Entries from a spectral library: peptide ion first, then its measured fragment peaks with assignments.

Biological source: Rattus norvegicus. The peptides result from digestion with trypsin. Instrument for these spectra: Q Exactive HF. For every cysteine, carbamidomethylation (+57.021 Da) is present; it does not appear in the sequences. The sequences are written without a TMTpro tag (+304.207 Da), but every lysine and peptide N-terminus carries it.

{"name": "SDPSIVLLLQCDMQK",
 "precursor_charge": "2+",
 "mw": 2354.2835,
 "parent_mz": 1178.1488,
 "x": [110.071,230.170,233.180,305.214,388.288,392.246,418.299,451.320,506.271,507.273,510.329,531.383,562.351,579.379,604.363,623.413,661.428,663.364,673.348,691.359,710.419,741.421,758.413,763.479,776.448,786.432,804.442,825.445,845.447,855.463,875.516,903.511,926.543,932.480,985.477,1016.595,1045.561,1072.609,1083.575,1096.511,1113.536,1129.679,1182.644,1201.693,1226.619,1242.763,1314.775,1339.703,1370.824,1427.861,1452.788,1551.857,1558.904,1645.880,1671.984,1688.892,1692.902,1849.025,1901.050,2198.168,2337.275,2355.292,2391.188,2874.488],
 "intensity": [5,9,7,11,5,12,11,25,3,100,3,7,3,13,5,4,6,3,3,18,27,3,6,3,14,6,34,12,4,10,4,45,4,9,23,41,9,4,19,8,22,30,5,11,25,12,5,16,4,3,14,8,3,4,3,5,3,12,3,5,7,66,5,3],
 "label": ["","","","intact tag","","b1","","y1","","b2","internal PSIVL","","y2-NH3","y2","","internal PSIVLL","","a4","b4-H2O","b4","y3","","","","a5","b5-H2O","b5","y4","","","a6","b6","","","y5","b7","","","","y6-NH3","y6","b8","","","y7","b9","","y8","b10","","y9","y10","","b12","","","","y13","","","","parent","",""]}
Confidence: 0.99

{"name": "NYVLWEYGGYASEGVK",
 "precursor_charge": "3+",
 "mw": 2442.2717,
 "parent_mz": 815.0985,
 "x": [110.071,120.081,136.076,159.092,175.119,221.092,230.170,233.180,255.145,272.172,278.114,305.215,316.129,323.225,348.257,388.289,392.247,419.258,440.283,451.320,548.373,550.389,582.321,602.420,607.410,622.338,631.340,653.394,654.432,681.389,736.453,751.380,767.429,770.510,794.474,810.363,823.485,848.433,894.523,941.403,951.549,952.555,961.518,980.551,989.543,1074.558,1090.561,1109.596,1126.618,1173.625,1272.661,1329.681,1333.699,1386.703,1404.731,1408.744,1434.733,1468.725,1472.739,1478.831,1564.866,1611.845,1629.878,1839.015],
 "intensity": [6,5,17,11,6,2,3,2,2,48,3,4,2,4,2,2,2,2,3,18,7,4,7,3,12,2,2,1,2,18,4,8,3,1,33,1,10,2,6,2,2,2,3,11,1,2,2,14,1,2,2,2,1,5,19,13,3,6,5,5,58,1,100,2],
 "label": ["","","imm. Y","imm. W","","","","","","","internal YGG","intact tag","","","","","","b1","","y1","","y2","b2","","y3","","","a3","","b3","y4","","","","b4","","y5","","y6","","","a5","","b5","","","","b6","","","b7","b8","","b9","","","","","","","","","",""]}
Confidence: 0.99

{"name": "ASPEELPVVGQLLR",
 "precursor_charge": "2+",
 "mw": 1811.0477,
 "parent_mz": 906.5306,
 "x": [110.071,120.081,136.076,159.092,169.134,175.119,197.129,230.170,232.177,233.180,244.093,276.167,305.215,323.225,348.257,376.252,388.288,418.299,420.242,435.289,440.283,451.320,452.283,463.284,522.357,535.270,548.373,549.376,586.367,622.318,625.385,648.353,689.379,691.358,721.386,749.401,804.443,818.421,862.486,881.556,917.527,931.506,994.641,1030.570,1083.575,1123.685,1127.627,1149.612,1215.688,1226.700,1348.757,1349.780,1415.858,1436.813,1507.850,1579.882,1582.896,1633.897,1636.910,1650.919,1654.931,1679.923,1794.044,1812.057],
 "intensity": [5,5,3,5,1,5,1,4,2,2,2,1,6,6,9,8,2,1,1,2,2,6,1,8,2,3,3,7,2,2,1,2,2,1,4,3,1,6,4,9,2,9,7,3,1,4,2,1,1,1,2,18,1,11,3,2,3,5,5,41,48,4,3,100],
 "label": ["","","","","","y1","","","","","","","intact tag","","a1","b1","","","","a2","","","","b2","","","","","y5","","","","b4","","","","","b5","","y8","","b6","y9","","","y10","b8","","","b9","","y12","","y13","","","","","","","","","","parent"]}
Confidence: 0.99

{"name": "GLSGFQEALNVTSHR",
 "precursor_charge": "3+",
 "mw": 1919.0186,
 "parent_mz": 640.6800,
 "x": [110.071,120.081,136.076,157.133,158.092,165.102,175.119,177.102,186.124,205.097,228.134,230.170,240.098,241.082,252.146,258.108,276.135,295.151,312.178,323.225,329.146,362.236,382.183,399.209,447.325,451.320,475.320,483.231,500.257,544.341,562.352,577.331,591.379,599.326,601.363,609.310,618.370,619.373,696.342,713.368,724.336,738.447,765.440,766.441,783.469,809.426,826.452,837.418,866.509,880.462,894.500,897.489,1008.523,1009.508,1023.542,1026.532,1077.552,1094.581,1119.552,1120.541,1136.577,1137.565,1154.591,1959.138],
 "intensity": [10,91,3,2,2,2,18,7,3,2,3,3,2,6,2,11,6,3,4,5,2,7,3,9,2,3,16,3,28,9,21,2,2,21,16,3,6,100,9,58,9,21,3,72,2,5,45,4,3,5,23,41,3,5,26,34,3,13,3,3,3,8,8,4],
 "label": ["imm. H","imm. F","","","y1-NH3","","y1","internal GF-CO","","internal GF","internal LN","","internal QE-H2O","","","internal QE","internal FQ","y2-NH3","y2","","internal QEA","b1","y3-NH3","y3","a2","","b2","y4-NH3","y4","b3-H2O","b3","","a4","y5","b4-H2O","","","b4","y6-NH3","y6","","a5","","b5","","y7-NH3","y7","","a6","y8-NH3","b6","y8","y9-H2O","y9-NH3","b7","y9","b8-NH3","b8","","","y10-H2O","y10-NH3","y10",""]}
Confidence: 0.99

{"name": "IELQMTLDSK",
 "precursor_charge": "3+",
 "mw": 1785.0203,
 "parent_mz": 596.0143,
 "x": [110.071,160.079,187.144,195.655,201.123,205.100,215.085,215.139,225.123,229.118,230.170,232.177,233.095,233.180,242.150,243.080,300.174,305.214,326.117,330.166,343.143,344.127,388.288,390.304,418.299,451.320,461.304,519.343,538.352,546.337,547.341,632.430,635.369,642.414,652.377,653.379,660.425,677.451,720.346,748.453,760.489,766.463,770.470,788.484,849.499,867.510,891.530,902.497,919.524,976.545,980.540,998.553,1002.561,1003.547,1012.615,1020.571,1087.650,1300.703,1437.763,1566.803,1626.776,1698.847,1786.908,1941.972],
 "intensity": [2,3,13,2,2,4,7,4,1,2,5,1,5,3,6,3,2,8,4,4,4,2,3,5,23,26,3,5,48,2,100,7,8,3,2,73,82,13,2,3,9,24,2,97,3,12,2,2,15,2,2,4,15,2,3,9,2,4,2,8,4,4,3,1],
 "label": ["","","internal TL-CO","","internal LD-CO","internal MT-CO","internal MT-H2O","internal TL","","internal LD","","","internal MT","","internal LQ","","","intact tag","","internal TLD","","","","a1","b1","y1","","a2","y2","","b2","a3","y3-H2O","b3-H2O","","y3","b3","","","y4-H2O","a4","y4","b4-H2O","b4","y5-H2O","y5","a5","b5-NH3","b5","","y6-H2O","y6","b6-H2O","b6-NH3","","b6","","","","","","","",""]}
Confidence: 0.99